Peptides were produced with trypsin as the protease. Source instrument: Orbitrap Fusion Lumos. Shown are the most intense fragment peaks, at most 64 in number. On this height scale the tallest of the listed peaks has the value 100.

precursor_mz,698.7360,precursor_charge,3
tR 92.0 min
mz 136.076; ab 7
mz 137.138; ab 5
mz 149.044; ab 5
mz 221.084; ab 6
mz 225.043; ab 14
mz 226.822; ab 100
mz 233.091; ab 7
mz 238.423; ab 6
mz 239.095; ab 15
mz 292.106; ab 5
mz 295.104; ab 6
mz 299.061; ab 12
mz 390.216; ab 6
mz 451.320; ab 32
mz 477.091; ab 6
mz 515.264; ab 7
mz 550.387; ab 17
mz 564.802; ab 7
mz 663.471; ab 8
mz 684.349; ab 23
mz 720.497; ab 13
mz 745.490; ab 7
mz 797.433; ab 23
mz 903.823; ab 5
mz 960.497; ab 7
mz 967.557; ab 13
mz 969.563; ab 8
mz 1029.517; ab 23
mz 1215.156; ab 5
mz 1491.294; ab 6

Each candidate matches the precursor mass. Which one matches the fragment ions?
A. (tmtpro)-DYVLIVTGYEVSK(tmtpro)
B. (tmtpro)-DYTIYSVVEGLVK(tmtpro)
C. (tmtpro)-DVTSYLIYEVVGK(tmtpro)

B

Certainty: 99%
Annotated peaks: y1 +K(tmtpro) at 451.320 | y2 +V at 550.387 | y3 +L at 663.471 | y4 +G at 720.497 | b3 +(tmtpro)-DYT at 684.349 | b4 +I at 797.433 | b5 +Y at 960.497 | b6-H2O at 1029.517 | imm(Y) at 136.076